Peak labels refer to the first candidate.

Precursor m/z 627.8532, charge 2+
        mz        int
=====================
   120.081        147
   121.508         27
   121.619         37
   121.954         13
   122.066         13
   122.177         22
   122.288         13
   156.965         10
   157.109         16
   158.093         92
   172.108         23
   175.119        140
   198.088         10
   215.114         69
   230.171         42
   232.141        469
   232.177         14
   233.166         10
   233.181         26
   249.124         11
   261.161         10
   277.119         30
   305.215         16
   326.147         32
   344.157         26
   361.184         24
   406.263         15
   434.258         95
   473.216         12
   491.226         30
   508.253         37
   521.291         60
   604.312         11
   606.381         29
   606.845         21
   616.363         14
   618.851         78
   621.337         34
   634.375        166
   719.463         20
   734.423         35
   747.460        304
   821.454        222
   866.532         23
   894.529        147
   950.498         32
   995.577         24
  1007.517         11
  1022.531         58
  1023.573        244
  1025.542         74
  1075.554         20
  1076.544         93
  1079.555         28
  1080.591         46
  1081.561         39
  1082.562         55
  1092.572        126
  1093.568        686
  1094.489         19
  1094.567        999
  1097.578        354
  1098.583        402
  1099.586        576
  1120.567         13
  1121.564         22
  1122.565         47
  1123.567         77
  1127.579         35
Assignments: y2 232.141, b4 747.460, b6 1023.573, y7 821.454, b3 634.375, immonium F 120.081, b5 894.529, y1 175.119, b1 434.258, y1-17 158.093, precursor-18^2 618.851, y2-17 215.114, b2 521.291, b7 1080.591, y4 508.253, y6 734.423, y5 621.337, y4-17 491.226, a3 606.381, y3-17 344.157, y3 361.184, a6 995.577, a5 866.532, a4 719.463, y1-18 157.109, intact tag 305.215, a1 406.263, b3-18 616.363, y5-17 604.312
Candidate: [TMTpro]-ESLLFEGR
Match probability: 99%
Elemental formula: C50[13C]7H92N12[15N]2O17; Calculated mass: 1253.6940 Da; Precursor error: -1.7 ppm; Cleavages seen: 7 of 7; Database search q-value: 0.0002; Species: Mus musculus

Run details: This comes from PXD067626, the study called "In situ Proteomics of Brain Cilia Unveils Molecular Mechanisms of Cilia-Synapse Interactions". The analysed material came from Mus musculus. The sample: extract: streptavidin-enriched biotinylated proteins; fraction: fraction 5. Protease used: trypsin. Which fragmentation method? HCD.